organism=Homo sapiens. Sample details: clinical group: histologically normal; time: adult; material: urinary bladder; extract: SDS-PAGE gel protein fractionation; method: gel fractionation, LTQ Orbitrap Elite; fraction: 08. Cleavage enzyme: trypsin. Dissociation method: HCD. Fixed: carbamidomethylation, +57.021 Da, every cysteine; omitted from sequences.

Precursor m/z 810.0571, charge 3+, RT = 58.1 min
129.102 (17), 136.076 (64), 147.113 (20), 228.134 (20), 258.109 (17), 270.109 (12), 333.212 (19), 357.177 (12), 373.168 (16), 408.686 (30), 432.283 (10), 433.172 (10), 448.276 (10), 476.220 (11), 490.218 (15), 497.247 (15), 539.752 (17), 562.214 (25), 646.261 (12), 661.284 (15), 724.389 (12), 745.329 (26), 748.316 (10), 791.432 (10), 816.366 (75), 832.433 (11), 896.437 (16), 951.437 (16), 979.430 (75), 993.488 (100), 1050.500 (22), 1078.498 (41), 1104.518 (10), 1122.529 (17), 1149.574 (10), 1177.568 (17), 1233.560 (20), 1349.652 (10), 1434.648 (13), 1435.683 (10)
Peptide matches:
- [Acetyl]-KDGSCGVAYVVQEPGDYEVSVK | medium, 80%
- K[Acetyl]DGSCGVAYVVQEPGDYEVSVK | very low, 10%
Measured neutral mass: 2427.149 Da
What each peak is under the best match: 129.102 is y1-H2O | 136.076 is imm Y | 147.113 is y1 | 228.134 is GVA internal | 270.109 is PGD internal | 333.212 is y3 | 357.177 is VQE internal | 432.283 is y4 | 433.172 is PGDY internal | 497.247 is y9++ | 562.214 is PGDYE internal | 661.284 is PGDYEV internal | 724.389 is y6 | 896.437 is y8 | 993.488 is y9 | 1104.518 is y10-H2O | 1122.529 is y10 | 1233.560 is y11-NH3 | 1349.652 is y12